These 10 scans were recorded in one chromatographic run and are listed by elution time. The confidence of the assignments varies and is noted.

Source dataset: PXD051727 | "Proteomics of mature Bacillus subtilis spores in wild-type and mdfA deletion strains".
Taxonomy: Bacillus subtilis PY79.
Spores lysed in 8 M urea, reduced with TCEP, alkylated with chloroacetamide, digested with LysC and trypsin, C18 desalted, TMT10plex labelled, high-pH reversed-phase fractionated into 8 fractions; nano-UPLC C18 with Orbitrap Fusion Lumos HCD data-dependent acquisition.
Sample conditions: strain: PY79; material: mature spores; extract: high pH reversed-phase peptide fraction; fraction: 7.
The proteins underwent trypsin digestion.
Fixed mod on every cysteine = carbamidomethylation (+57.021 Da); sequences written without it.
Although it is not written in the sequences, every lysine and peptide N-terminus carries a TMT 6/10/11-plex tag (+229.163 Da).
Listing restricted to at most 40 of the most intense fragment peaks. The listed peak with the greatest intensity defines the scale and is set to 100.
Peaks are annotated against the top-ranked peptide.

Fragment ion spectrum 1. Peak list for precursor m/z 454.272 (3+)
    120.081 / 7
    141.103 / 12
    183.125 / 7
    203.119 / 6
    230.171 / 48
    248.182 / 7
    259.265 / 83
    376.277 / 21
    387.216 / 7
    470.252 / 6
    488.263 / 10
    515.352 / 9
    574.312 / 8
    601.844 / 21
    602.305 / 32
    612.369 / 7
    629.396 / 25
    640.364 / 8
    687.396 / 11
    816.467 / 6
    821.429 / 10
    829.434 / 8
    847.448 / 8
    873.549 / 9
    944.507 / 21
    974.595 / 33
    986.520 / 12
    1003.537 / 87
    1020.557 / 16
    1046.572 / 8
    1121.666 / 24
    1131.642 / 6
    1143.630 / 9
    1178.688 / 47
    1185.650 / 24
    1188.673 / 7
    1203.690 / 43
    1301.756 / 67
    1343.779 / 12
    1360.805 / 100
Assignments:
- y1 +K, 376.277
- y5, 873.549
- b2 +EE, 488.263
- b5 +RAN, 829.434
- y2-NH3, 515.352
- y3-NH3, 629.396
- b2-H2O, 470.252
- precursor, 1360.805
- intact tag, 230.171
Best candidate: EERANRK
How sure: 0.45
Could also be: other (confidence 0.55)

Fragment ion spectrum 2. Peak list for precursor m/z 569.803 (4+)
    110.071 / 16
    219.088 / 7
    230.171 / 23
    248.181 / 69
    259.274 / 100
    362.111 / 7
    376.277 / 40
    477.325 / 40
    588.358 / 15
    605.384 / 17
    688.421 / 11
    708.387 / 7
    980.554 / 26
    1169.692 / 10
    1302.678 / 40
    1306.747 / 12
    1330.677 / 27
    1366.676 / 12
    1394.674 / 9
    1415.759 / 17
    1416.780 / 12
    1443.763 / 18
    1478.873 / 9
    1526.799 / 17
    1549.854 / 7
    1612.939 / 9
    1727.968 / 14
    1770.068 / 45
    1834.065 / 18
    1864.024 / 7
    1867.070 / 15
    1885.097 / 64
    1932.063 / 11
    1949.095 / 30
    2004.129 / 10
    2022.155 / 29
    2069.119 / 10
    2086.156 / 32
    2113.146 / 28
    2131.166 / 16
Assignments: nothing assigned
Best candidate: unknown

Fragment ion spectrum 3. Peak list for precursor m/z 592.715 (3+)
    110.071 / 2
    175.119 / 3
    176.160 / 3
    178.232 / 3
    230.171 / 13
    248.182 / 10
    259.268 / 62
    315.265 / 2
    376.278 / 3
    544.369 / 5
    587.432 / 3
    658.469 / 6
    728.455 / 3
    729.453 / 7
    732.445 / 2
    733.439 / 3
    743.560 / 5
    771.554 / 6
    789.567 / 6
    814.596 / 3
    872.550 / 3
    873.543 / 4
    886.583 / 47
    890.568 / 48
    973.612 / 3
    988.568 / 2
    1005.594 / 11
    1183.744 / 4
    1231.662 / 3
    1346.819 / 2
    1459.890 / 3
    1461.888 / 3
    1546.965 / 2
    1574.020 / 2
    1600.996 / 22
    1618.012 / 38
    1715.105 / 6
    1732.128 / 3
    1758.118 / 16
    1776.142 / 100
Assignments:
- y1 +K, 376.278
- y7, 1005.594
- b1 +K, 587.432
- b2 +A, 658.469
- b3 +I, 771.554
- y7-NH3, 988.568
- a3, 743.560
- precursor, 1776.142
- intact tag, 230.171
Best candidate: KAISEIRGSK
How sure: 0.70
Could also be: other (confidence 0.30)

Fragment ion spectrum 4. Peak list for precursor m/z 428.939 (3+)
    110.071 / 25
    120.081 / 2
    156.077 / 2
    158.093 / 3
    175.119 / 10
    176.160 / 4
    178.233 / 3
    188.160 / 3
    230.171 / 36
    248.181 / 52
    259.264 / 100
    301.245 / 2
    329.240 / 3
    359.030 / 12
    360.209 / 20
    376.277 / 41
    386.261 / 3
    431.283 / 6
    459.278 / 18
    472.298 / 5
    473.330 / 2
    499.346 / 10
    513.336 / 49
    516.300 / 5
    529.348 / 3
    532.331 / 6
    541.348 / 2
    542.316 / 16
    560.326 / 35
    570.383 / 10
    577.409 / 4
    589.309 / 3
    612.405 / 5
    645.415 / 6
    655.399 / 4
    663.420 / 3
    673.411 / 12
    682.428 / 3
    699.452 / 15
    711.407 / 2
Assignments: nothing assigned
Best candidate: no reliable match

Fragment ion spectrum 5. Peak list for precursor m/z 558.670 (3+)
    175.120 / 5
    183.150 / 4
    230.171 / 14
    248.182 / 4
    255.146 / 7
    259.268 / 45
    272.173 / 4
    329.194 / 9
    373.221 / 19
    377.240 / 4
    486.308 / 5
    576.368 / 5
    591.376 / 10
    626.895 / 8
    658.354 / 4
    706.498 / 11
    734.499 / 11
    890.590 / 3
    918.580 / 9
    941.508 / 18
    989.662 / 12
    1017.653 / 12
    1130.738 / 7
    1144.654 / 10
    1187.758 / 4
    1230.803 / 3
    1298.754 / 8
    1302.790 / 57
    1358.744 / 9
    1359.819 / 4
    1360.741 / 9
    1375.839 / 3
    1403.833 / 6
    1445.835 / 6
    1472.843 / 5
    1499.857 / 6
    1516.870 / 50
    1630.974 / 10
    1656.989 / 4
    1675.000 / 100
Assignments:
- y1 +R, 175.120
- y2 +P, 272.173
- y3 +T, 373.221
- b1 +F, 377.240
- b2 +K, 734.499
- b4 +PS, 918.580
- b5 +V, 1017.653
- b6 +L, 1130.738
- b7 +G, 1187.758
- y2-NH3, 255.146
- a2, 706.498
- a4, 890.590
- a5, 989.662
- intact tag, 230.171
Best candidate: FKPSVLGNTPR
How sure: 0.90

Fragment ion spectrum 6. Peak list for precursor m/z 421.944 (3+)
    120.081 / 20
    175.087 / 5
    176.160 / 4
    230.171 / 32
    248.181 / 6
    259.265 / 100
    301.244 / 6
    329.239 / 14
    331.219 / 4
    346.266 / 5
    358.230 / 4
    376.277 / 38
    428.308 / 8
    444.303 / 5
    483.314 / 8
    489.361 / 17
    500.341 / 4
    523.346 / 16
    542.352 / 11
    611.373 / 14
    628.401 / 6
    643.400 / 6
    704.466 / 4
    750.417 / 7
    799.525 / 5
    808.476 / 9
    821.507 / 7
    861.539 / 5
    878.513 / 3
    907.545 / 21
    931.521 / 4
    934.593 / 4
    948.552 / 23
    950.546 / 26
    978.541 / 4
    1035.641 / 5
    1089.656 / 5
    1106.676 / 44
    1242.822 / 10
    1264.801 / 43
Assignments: nothing assigned
Best candidate: none found

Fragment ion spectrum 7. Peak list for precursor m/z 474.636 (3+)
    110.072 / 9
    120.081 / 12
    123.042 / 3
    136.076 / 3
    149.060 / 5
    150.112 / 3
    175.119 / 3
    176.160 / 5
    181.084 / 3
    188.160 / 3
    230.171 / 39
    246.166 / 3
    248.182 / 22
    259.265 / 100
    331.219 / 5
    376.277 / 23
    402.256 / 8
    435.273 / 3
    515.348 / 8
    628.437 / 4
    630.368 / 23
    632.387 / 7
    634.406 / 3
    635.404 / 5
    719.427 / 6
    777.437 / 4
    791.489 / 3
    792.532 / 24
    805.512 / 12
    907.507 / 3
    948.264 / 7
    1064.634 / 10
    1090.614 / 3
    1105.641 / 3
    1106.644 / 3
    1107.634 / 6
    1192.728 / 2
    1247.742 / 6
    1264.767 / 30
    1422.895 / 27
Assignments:
- y1 +K, 376.277
- y4 +FLR, 792.532
- b1 +T, 331.219
- b2 +A, 402.256
- b4 +ID, 630.368
- b5 +F, 777.437
- y3-NH3, 628.437
- imm F, 120.081
- intact tag, 230.171
Best candidate: TAIDFLRK
How sure: 0.95

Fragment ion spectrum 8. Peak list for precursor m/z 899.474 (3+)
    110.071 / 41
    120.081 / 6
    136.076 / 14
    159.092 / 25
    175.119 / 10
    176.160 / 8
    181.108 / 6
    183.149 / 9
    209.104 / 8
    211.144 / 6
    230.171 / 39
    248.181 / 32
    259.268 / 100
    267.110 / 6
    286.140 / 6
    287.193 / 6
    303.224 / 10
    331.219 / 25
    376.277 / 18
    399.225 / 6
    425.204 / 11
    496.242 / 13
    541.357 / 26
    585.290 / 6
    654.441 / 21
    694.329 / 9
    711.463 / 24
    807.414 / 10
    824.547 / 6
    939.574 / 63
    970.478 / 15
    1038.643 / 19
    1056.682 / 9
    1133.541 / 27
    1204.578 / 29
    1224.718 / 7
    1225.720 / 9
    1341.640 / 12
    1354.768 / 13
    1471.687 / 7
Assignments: nothing assigned
Best candidate: no reliable match
Part of the spectrum fits: TPILGLDVWEHAYYLNYQNR/3 at m/z 898.80, with y1 175.119, b3 541.357, b4 654.441, y5 694.329, b5 711.463, y6 807.414, b6 824.547, b7 939.574, y7 970.478, b8 1038.643, y8 1133.541, y9 1204.578, b9 1224.718, y10 1341.640

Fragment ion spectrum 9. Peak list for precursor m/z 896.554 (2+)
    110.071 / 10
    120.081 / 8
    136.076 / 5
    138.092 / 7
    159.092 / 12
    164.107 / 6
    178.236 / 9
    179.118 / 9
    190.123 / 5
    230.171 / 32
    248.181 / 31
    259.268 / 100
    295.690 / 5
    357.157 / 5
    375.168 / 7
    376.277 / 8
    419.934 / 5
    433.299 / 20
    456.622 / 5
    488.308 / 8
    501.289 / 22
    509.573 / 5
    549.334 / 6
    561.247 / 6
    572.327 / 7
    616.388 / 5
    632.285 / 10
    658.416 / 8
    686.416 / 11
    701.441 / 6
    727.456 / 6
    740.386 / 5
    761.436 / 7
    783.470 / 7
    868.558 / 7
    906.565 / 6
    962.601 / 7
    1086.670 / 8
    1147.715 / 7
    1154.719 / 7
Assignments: nothing assigned
Best candidate: no peptide assigned

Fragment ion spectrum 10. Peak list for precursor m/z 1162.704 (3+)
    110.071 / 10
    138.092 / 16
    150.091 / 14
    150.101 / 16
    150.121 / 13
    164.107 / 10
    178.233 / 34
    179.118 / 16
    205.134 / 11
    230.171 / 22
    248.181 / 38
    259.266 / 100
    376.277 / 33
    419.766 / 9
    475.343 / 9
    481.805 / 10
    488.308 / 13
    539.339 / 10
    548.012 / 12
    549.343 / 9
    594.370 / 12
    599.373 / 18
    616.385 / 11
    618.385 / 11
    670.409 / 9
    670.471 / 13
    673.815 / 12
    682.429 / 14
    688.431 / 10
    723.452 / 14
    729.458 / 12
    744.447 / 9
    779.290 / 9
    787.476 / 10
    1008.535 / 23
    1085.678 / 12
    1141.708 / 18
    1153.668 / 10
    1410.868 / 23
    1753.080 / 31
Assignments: nothing assigned
Best candidate: not identified